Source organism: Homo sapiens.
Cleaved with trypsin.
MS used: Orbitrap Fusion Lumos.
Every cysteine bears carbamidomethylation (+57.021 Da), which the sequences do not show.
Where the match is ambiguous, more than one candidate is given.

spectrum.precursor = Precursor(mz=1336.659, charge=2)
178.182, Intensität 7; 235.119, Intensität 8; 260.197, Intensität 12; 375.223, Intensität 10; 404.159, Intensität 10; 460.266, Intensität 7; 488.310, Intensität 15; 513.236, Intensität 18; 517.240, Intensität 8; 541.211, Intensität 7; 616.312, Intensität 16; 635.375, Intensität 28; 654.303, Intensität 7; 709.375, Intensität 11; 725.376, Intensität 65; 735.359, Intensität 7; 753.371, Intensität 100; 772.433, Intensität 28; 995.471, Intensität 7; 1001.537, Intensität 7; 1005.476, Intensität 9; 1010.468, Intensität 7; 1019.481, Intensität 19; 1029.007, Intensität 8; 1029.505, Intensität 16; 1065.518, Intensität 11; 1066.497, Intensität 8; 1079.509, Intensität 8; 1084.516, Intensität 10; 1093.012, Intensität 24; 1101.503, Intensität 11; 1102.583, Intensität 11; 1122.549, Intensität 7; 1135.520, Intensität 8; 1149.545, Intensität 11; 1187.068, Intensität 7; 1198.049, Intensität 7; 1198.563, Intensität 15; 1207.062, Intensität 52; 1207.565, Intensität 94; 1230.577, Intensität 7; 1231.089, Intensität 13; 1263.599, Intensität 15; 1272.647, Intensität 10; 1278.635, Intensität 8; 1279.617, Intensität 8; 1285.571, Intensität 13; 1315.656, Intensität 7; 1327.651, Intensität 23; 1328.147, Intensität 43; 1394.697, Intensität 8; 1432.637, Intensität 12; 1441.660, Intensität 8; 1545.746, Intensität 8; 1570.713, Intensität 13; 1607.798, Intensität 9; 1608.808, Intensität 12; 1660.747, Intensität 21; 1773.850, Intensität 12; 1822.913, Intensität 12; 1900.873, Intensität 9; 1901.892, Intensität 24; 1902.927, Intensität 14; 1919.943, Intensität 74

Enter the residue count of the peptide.
Number of residues: 25.

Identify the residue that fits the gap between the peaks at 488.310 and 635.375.
Gap of 147.065 observed, consistent with residue mass 147.068 for phenylalanine (F).

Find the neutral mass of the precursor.
2671.303 Da, found by subtracting 1.00728 from the m/z and multiplying the difference by 2.

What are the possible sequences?
1. LVSGMQHPGSAGGVYETTQHFIDIK [99%]

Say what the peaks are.
- HP internal, 235.119
- y2, 260.197
- y3, 375.223
- SGMQ internal, 404.159
- y4, 488.310
- b6, 616.312
- y5, 635.375
- a7, 725.376
- b7-H2O, 735.359
- b7, 753.371
- y6, 772.433
- y8, 1001.537
- b20-H2O++, 1010.468
- b20++, 1019.481
- y19++, 1029.007
- y19++ isotope, 1029.505
- b11, 1065.518
- b21-NH3++, 1084.516
- b21++, 1093.012
- y9, 1102.583
- b12, 1122.549
- b22++, 1149.545
- y22++, 1187.068
- b23-H2O++, 1198.049
- b23-NH3++, 1198.563
- b23++, 1207.062
- b23++ isotope, 1207.565
- y23++, 1230.577
- y23++ isotope, 1231.089
- b24++, 1263.599
- b14, 1278.635
- parent-H2O++, 1327.651
- parent-NH3++, 1328.147
- y11, 1394.697
- b16, 1570.713
- y14, 1607.798
- y14 isotope, 1608.808
- y17, 1822.913
- b19, 1900.873
- y18-NH3, 1902.927
- y18, 1919.943

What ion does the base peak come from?
The ion b7 gives the peak at m/z 753.371; it corresponds to the first 7 residues (LVSGMQH), charge 1+.

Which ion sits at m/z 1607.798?
What appears at m/z 1607.798 is y14, namely the last 14 residues (GGVYETTQHFIDIK), charge 1+.

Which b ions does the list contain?
b6, b7, b11, b12, b14, b16, b19, b20, b21, b22, b23 and b24.